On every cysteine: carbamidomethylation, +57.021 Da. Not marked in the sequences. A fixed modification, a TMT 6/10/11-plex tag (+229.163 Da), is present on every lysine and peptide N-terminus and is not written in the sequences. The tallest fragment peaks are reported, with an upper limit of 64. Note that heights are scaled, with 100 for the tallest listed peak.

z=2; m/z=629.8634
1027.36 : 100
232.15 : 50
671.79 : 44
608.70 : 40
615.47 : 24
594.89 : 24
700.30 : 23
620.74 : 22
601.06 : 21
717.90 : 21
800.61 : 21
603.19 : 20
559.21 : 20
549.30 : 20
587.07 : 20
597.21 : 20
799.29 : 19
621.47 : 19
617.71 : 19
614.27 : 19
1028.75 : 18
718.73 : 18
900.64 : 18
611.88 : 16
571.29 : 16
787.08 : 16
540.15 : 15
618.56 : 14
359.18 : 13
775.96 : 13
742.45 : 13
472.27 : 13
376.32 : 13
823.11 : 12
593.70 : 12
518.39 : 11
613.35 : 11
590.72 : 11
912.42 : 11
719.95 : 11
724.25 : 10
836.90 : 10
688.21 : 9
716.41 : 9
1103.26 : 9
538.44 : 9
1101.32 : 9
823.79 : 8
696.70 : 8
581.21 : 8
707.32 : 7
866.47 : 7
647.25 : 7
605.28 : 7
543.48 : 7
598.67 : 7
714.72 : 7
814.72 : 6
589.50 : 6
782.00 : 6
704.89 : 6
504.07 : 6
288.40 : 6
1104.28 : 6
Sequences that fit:
- EIVEVLDGR: confident, 99%
Molecular formula: C52[13C]4H96N13[15N]O18 | Error: -0.7 ppm | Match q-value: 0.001 | From protein: Coiled-coil and C2 domain-containing protein 1B (CC2D1B, Q5T0F9) | Species: Homo sapiens | Precursor neutral mass: 1257.712 Da | Order taken from the database: G8-R9
Peak annotations: y2 = 232.15; b1 = 359.18; b2 = 472.27; y5 = 559.21; b3 = 571.29; precursor-H2O++ = 620.74; y6 = 688.21; b4 = 700.30; b5 = 799.29; y8 = 900.64; b6 = 912.42; b7 = 1027.36

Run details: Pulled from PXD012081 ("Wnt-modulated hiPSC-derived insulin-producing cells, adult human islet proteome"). Species: Homo sapiens. The sample: run type: fraction series; material: hiPSC-derived pancreatic endocrine cells and adult pancreatic islets (mixed in TMT pool); extract: basic pH reversed-phase peptide fraction. Proteins were subjected to digestion with trypsin. Setup: Orbitrap Fusion, CID. Fragment m/z values are accurate only to about 0.5.